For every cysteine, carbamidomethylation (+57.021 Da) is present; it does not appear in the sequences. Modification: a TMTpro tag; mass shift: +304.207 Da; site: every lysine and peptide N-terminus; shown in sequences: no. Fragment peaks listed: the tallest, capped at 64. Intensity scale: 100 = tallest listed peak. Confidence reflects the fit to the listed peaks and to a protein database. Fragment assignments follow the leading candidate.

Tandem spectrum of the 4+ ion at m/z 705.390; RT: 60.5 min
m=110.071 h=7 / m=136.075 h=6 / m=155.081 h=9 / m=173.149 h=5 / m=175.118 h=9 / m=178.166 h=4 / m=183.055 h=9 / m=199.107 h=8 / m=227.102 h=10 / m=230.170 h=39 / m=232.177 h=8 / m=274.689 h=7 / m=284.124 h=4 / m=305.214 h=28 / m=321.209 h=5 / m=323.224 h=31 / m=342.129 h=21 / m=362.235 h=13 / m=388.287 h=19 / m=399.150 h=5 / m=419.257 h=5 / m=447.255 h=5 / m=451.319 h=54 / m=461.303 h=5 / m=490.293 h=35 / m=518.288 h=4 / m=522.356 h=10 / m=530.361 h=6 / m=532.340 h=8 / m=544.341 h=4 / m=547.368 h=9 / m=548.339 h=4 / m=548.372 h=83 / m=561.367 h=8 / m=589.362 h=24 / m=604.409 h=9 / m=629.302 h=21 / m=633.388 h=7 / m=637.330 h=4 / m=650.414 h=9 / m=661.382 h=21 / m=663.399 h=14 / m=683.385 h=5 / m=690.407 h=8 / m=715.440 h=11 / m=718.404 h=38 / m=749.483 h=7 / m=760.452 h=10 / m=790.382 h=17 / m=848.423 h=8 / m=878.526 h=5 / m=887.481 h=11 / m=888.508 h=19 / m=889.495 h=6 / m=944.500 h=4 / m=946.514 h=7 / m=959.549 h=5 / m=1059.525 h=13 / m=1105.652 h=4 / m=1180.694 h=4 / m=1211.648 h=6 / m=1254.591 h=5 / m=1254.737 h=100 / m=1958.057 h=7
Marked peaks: y1 = 451.319; y2 = 548.372; y2++ = 274.689; y3 = 663.399; y5 = 889.495; y6 = 946.514; b1 = 362.235; b2 = 490.293; b3 = 589.362; b4 = 718.404; b6 = 944.500; b7 = 1059.525; b11++ = 887.481; y2-H2O = 530.361; a3 = 561.367; a4 = 690.407; GPE internal = 284.124; PED internal = 342.129; GPED internal = 399.150; PKGQ internal = 715.440; intact tag = 305.214
Shortlist:
1. GQVEPEDPKGQVGPEDPK [99%]
Mods: only the fixed ones
Chemical formula: C105[13C]21H203N25[15N]6O40
Bonds covered: 12 of 17
Organism: Mus musculus
Measured neutral mass: 2817.531 Da
Residues the ladder does not order: P5-E6, P8-Q11, P14-E15
Likely co-fragmented peptide: GGLEVQAK (2+, m/z 705.43): b2 = 419.257; y2 = 522.356; b3 = 532.340; y3 = 650.414; b4 = 661.382; y4 = 749.483; b5 = 760.452; y5 = 878.526; b6 = 888.508; b7 = 959.549

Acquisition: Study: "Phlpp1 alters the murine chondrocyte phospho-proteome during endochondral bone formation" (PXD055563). The sample was prepared from Mus musculus. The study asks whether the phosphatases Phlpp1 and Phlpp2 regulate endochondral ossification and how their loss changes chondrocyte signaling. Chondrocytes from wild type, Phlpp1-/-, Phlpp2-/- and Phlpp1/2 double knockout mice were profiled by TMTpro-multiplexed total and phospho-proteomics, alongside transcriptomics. Conditions of this sample: material: chondrocytes; extract: total protein (unenriched); fraction: 05. The proteins had been digested by trypsin. Which instrument? Orbitrap Fusion Lumos.